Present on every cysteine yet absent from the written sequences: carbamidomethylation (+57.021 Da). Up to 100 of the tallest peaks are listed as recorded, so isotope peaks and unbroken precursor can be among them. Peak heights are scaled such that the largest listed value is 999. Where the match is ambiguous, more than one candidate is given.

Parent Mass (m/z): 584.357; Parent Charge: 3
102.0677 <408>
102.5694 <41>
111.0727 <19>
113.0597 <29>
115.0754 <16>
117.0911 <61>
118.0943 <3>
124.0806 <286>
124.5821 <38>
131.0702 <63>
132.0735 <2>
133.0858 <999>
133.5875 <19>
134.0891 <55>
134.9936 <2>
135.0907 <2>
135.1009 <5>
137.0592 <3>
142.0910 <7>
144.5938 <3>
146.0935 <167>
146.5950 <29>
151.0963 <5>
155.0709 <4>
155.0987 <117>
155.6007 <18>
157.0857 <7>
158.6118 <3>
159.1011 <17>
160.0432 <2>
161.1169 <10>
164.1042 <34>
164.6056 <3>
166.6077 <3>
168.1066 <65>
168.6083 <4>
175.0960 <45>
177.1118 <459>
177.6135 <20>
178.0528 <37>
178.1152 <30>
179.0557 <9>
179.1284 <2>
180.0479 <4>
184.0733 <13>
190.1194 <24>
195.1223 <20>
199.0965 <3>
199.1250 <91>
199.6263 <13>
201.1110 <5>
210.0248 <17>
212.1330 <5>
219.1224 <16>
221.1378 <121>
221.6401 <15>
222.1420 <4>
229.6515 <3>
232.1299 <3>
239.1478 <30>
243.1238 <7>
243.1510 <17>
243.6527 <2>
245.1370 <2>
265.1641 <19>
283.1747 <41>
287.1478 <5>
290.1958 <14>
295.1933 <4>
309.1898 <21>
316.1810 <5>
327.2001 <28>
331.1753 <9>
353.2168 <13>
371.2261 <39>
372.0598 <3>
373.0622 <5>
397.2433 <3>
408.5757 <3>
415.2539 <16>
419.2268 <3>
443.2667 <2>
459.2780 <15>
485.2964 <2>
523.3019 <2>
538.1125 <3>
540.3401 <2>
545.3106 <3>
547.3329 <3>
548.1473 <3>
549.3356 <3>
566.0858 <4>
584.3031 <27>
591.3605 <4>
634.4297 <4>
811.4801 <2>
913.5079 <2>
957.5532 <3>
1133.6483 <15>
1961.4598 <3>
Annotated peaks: none
Candidate peptides:
1. VIPATILGIQSDRVIR	60%
Precursor neutral mass: 1750.049 Da

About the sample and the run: Sample origin: Escherichia coli. The study asks which proteins localize E. coli mRNAs to the cell poles. Polar transcripts tagged with MS2 binding sites, or an untagged binding-site control, were expressed in a minicell-producing strain. Proteins bound to MS2-GFP were pulled down from purified minicells with anti-GFP and identified by LC-MS/MS. Minicells purified and lysed; anti-GFP pull-down of MS2-GFP-bound mRNA-protein complexes; on-bead trypsin digestion, C18 stage tips; nano-UPLC (Easy-nLC1000) 240-min gradient on Q Exactive Plus, HCD; MaxQuant/Perseus analysis. The sample: strain: chi1488 (minicell-producing); material: minicells (cell poles); extract: anti-GFP pull-down of MS2-GFP-bound RNA, on-bead tryptic digest. Cleaved with trypsin. Measurements were performed with Q Exactive Plus as the instrument. Peaks come from MaxQuant's processed lists, in which most multiply charged fragments are given as 1+.